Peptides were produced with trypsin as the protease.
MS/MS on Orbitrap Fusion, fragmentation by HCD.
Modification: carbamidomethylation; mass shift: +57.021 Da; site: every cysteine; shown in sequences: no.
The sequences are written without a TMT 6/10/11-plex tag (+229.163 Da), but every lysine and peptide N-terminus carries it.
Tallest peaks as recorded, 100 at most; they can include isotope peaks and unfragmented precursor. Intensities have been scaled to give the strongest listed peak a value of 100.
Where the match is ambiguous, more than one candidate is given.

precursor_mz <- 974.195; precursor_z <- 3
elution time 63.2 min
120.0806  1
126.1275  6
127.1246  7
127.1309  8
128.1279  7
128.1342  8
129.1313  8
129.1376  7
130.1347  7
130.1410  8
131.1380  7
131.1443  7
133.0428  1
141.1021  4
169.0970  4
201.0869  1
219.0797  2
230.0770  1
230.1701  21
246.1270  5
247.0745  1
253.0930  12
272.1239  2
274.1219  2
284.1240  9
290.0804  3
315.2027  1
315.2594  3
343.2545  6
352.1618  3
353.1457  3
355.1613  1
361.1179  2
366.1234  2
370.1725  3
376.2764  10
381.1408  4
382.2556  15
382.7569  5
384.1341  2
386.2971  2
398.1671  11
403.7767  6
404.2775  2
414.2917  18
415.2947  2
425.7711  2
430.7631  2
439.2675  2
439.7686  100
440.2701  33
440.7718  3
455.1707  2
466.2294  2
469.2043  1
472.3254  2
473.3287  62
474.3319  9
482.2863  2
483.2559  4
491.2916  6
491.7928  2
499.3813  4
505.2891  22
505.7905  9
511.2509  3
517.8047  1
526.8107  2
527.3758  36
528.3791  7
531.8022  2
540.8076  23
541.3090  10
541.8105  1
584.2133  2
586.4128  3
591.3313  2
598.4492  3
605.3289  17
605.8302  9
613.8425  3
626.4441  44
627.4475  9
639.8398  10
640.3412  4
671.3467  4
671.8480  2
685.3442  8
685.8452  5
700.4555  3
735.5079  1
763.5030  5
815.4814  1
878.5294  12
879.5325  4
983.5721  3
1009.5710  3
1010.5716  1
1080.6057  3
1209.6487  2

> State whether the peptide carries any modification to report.
Modifications to report: none.

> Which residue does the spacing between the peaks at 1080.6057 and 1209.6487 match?
That is a gap of 129.0430, so it matches glutamate (E) (residue mass 129.0426).

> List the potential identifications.
1. LALVHDMAECIVGDIAPADNIPK - almost certain, 99%

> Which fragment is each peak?
376.2764 -> y1, 473.3287 -> y2, 586.4128 -> y3, 700.4555 -> y4, 815.4814 -> y5, 983.5721 -> y7, 343.2545 -> b1, 414.2917 -> b2, 527.3758 -> b3, 626.4441 -> b4, 763.5030 -> b5, 382.2556 -> b5^2, 878.5294 -> b6, 439.7686 -> b6^2, 1009.5710 -> b7, 505.2891 -> b7^2, 1080.6057 -> b8, 540.8076 -> b8^2, 1209.6487 -> b9, 605.3289 -> b9^2, 685.3442 -> b10^2, 430.7631 -> b6-H2O^2, 531.8022 -> b8-H2O^2, 315.2594 -> a1, 386.2971 -> a2, 499.3813 -> a3, 598.4492 -> a4, 735.5079 -> a5, 141.1021 -> internal AP-CO, 169.0970 -> internal AP, 201.0869 -> internal AE, 219.0797 -> internal DM-CO, 230.0770 -> internal DN, 246.1270 -> internal CI-CO, 247.0745 -> internal DM, 253.0930 -> internal HD, 272.1239 -> internal VGD, 274.1219 -> internal CI, 284.1240 -> internal PAD, 290.0804 -> internal EC, 352.1618 -> internal VHD, 355.1613 -> internal APAD, 361.1179 -> internal AEC, 384.1341 -> internal HDM, 398.1671 -> internal PADN, 455.1707 -> internal HDMA, 511.2509 -> internal PADNI, 133.0428 -> imm C(cam), 230.1701 -> whole tag, 126.1275 -> tag reporter, 127.1246 -> tag reporter, 127.1309 -> tag reporter, 128.1279 -> tag reporter, 128.1342 -> tag reporter, 129.1313 -> tag reporter, 129.1376 -> tag reporter, 130.1347 -> tag reporter, 130.1410 -> tag reporter, 131.1380 -> tag reporter, 131.1443 -> tag reporter, 382.7569 -> b5^2+i, 415.2947 -> b2+i, 440.2701 -> b6^2+i, 440.7718 -> b6^2+2i, 474.3319 -> y2+i, 505.7905 -> b7^2+i, 528.3791 -> b3+i, 541.3090 -> b8^2+i, 541.8105 -> b8^2+2i, 605.8302 -> b9^2+i, 627.4475 -> b4+i, 685.8452 -> b10^2+i, 879.5325 -> b6+i, 1010.5716 -> b7+i

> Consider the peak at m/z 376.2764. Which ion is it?
The identity of the m/z 376.2764 peak is y1: the last residue (K), charge 1+.

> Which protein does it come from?
5'-deoxynucleotidase HDDC2 (Hddc2, A0ABK0L4Q4), residues 68 to 90 (other genes whose proteins hold it: 1).

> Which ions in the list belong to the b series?
b1, b2, b3, b4, b5, b6, b7, b8, b9 and b10.